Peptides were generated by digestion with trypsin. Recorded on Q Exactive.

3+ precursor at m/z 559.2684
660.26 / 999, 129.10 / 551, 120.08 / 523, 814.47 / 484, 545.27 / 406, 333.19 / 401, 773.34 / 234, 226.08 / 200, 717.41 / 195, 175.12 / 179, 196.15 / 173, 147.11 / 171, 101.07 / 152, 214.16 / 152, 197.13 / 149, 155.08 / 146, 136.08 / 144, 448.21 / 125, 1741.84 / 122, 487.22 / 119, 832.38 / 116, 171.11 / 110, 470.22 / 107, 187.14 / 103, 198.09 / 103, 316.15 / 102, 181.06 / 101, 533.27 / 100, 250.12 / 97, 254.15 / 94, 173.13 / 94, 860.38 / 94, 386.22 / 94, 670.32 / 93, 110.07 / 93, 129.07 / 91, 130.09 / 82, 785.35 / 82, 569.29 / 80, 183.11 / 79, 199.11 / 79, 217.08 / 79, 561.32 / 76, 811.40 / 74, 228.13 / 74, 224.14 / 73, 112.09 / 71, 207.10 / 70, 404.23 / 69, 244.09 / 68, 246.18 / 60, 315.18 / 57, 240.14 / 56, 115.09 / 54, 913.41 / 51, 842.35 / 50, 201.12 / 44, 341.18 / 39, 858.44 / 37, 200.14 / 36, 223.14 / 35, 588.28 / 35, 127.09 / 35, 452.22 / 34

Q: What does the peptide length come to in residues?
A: 14 residues in total.

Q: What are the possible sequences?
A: QIINYMQDHEAASR (high, 99%)

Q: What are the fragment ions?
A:
a1: 101.07
imm. H: 110.07
imm. R-NH3: 112.09
imm. Y: 136.08
y1: 175.12
a2: 214.16
b2-H2O: 224.14
y3-H2O: 315.18
y3: 333.19
y4-H2O: 386.22
y4: 404.23
y5: 533.27
y6: 670.32
y7: 785.35
y8: 913.41
Probable co-eluting peptide: RSEGDDLSPGVSEVVK, charge 3, m/z 558.62; its peaks: y1 147.11, y2 246.18, y5 561.32, b6 660.26, y7 717.41, b7 773.34, b8 860.38